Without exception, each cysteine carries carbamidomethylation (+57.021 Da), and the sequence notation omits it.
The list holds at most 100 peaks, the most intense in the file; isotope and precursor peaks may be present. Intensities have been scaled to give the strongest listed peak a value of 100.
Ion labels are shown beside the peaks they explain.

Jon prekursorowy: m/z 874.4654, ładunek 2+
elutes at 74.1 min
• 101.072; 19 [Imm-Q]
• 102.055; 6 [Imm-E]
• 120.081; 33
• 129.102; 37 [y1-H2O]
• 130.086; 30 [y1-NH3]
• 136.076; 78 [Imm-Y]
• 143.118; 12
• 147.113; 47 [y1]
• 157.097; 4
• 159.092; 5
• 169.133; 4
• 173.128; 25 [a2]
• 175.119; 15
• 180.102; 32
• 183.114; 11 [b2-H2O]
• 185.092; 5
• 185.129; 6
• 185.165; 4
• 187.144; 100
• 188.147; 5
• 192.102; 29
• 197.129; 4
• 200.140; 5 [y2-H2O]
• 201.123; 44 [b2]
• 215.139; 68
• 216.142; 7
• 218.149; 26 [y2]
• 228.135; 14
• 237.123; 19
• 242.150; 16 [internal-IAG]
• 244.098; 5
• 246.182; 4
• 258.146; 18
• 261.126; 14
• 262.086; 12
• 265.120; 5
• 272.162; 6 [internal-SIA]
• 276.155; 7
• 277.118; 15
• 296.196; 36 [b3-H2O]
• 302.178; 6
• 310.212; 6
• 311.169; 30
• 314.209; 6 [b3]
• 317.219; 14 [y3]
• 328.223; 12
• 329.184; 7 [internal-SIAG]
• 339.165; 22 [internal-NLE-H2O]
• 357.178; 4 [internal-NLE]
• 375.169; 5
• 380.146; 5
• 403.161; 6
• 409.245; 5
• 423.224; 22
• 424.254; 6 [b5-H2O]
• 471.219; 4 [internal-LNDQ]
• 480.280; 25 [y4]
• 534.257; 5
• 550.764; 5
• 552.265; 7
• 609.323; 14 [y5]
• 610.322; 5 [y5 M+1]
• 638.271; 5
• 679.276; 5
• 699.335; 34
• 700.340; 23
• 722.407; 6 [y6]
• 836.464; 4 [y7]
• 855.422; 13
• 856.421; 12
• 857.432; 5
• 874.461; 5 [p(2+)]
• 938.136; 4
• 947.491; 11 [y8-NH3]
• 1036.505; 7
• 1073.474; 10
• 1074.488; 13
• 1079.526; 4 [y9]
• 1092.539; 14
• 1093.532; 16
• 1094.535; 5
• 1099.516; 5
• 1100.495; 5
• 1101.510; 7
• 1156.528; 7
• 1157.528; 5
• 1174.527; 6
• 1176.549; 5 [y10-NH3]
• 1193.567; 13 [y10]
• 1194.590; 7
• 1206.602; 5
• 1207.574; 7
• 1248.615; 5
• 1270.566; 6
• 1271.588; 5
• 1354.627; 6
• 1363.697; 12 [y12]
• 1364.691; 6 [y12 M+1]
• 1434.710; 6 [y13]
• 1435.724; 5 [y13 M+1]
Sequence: ISIAGLNDQNLEYVAK
Confidence: very strong, 99%
Molecular formula: C77H126N20O26
Precursor error: +0.6 ppm
Matched intensity: 42%
Bonds covered: 12 of 15
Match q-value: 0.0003
Residues whose order the peaks leave open: I1-S2, G5-L6, D8-Q9

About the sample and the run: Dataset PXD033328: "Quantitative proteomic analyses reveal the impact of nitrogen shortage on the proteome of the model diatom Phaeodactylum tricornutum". The sample derives from Phaeodactylum tricornutum. Sample details: strain: Pt1 CCMP2561; material: cells; time: 7 days. Digestion enzyme: trypsin. The measurements used Q Exactive HF as the mass spectrometer and HCD for fragmentation.